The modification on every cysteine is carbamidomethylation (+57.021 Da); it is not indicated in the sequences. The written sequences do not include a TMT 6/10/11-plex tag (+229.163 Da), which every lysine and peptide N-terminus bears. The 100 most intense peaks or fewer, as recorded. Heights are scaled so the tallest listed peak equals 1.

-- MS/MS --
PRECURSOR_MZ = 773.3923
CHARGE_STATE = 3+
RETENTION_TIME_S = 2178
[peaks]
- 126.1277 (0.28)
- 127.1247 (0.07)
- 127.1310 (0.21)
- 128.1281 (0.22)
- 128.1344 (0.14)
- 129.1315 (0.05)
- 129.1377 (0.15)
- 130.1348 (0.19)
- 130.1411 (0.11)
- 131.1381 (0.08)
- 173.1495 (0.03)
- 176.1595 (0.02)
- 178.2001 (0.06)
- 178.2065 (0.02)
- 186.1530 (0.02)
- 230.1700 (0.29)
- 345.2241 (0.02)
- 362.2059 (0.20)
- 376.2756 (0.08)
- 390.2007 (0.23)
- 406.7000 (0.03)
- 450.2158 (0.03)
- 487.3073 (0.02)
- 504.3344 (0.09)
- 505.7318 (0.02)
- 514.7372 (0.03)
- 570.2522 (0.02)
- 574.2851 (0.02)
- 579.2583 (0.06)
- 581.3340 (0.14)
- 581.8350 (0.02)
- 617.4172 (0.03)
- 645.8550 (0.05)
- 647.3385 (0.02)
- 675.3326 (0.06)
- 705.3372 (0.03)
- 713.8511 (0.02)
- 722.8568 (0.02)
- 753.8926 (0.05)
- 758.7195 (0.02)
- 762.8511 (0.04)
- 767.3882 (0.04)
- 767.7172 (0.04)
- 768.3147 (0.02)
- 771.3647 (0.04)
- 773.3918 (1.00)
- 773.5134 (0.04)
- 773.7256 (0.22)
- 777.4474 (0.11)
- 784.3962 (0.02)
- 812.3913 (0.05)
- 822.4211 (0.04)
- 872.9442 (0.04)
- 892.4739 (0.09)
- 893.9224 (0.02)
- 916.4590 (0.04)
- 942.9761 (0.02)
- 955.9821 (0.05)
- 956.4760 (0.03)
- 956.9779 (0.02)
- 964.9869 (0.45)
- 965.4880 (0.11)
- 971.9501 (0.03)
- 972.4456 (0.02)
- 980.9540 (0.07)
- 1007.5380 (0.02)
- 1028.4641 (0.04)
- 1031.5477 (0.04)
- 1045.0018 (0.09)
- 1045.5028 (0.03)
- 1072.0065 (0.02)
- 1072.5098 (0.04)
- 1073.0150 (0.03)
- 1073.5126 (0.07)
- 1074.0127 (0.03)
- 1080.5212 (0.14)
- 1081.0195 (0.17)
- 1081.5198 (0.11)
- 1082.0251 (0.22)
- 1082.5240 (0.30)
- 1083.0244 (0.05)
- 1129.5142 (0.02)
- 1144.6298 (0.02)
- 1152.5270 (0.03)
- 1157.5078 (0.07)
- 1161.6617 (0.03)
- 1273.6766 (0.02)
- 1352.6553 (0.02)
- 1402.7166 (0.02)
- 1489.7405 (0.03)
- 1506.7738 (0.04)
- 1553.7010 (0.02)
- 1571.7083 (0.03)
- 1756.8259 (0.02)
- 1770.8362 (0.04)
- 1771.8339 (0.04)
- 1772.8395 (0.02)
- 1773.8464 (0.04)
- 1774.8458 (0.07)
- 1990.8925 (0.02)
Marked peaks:
376.2756,y1 +K
504.3344,y2 +Q
617.4172,y3 +I
777.4474,y4 +C
892.4739,y5 +D
1161.6617,y7 +LR
581.3340,y7++
645.8550,y8++ +E
1506.7738,y10 +SE
753.8926,y10++
822.4211,y11++ +H
872.9442,y12++ +T
916.4590,y13++ +S
964.9869,y14++ +P
390.2007,b1 +C
574.2851,b3 +PS
675.3326,b4 +T
812.3913,b5 +H
406.7000,b5++
450.2158,b6++ +S
1028.4641,b7 +E
514.7372,b7++
1157.5078,b8 +E
579.2583,b8++
713.8511,b10++ +LR
771.3647,b11++ +D
971.9501,b14++ +CIQ
487.3073,y2-NH3
1031.5477,y6-NH3
1144.6298,y7-NH3
1273.6766,y8-NH3
1402.7166,y9-NH3
1489.7405,y10-NH3
955.9821,y14-H2O++
505.7318,b7-H2O++
570.2522,b8-H2O++
705.3372,b10-NH3++
762.8511,b11-NH3++
362.2059,a1
647.3385,a4
784.3962,a5
1129.5142,a8
767.3882,prec-H2O+++
773.3918,prec+++
230.1700,cleaved tag
126.1277,reporter
127.1247,reporter
127.1310,reporter
128.1281,reporter
128.1344,reporter
129.1315,reporter
129.1377,reporter
130.1348,reporter
130.1411,reporter
131.1381,reporter
581.8350,y7++ 13C
767.7172,prec-H2O+++ 13C
773.7256,prec+++ 13C
956.4760,y14-H2O++ 13C
956.9779,y14-H2O++ 13C2
965.4880,y14++ 13C
972.4456,b14++ 13C
Ranking: {"CPSTHSEELRDCIQK": 0.99}
Modifications: only the fixed ones
Monoisotopic mass: 2317.1560 Da
Cleavages seen: 13 of 14
Residues whose order the peaks leave open: L9-R10

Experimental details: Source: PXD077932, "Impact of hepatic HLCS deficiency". Material from Mus musculus was analysed. Liver lysed in 8 M urea/TEAB, digested with LysC and trypsin, TMT 10-plex labelled, basic pH reverse-phase fractionation into 24 fractions, each run 2 h on Easy nLC 1200 with Orbitrap Fusion Lumos, HCD MS2. Digestion protease: trypsin. For these measurements the instrument was Orbitrap Fusion Lumos and fragmentation was done by HCD.